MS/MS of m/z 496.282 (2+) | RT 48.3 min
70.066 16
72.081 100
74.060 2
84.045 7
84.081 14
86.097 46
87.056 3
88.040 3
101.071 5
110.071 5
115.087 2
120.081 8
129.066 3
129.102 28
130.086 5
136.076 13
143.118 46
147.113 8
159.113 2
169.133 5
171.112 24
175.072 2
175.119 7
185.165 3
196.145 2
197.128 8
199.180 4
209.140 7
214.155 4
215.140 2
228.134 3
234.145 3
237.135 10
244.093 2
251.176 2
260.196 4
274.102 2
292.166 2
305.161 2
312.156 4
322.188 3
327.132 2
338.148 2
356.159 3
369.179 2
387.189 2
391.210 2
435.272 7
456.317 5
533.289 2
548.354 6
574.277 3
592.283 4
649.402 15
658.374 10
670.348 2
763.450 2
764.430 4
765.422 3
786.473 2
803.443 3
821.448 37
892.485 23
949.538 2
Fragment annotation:
175.119	y1
322.188	y2
435.272	y3
548.354	y4
649.402	y5
764.430	y6
821.448	y7
892.485	y8
171.112	b2
228.134	b3
305.161	y2-NH3
803.443	y7-H2O
143.118	a2
101.071	int AG-CO
129.066	int AG
197.128	int TI-H2O
215.140	int TI
244.093	int AGD
274.102	int GDT
387.189	int GDTI
72.081	imm V
74.060	imm T
86.097	imm L/I
88.040	imm D
120.081	imm F
Candidate sequences:
1) VAGDTIIFR 99%
Molecular formula: C45H74N12O13 | Bond coverage: 8 of 8 | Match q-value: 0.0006 | Cleavage: one end was not made by the enzyme

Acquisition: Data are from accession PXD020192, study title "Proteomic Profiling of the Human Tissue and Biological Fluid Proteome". This sample is of Homo sapiens origin. The sample: material: medulla oblongata; clinical group: normal. enzyme=trypsin. Peptides were fragmented with HCD and the spectra were recorded on Q Exactive HF.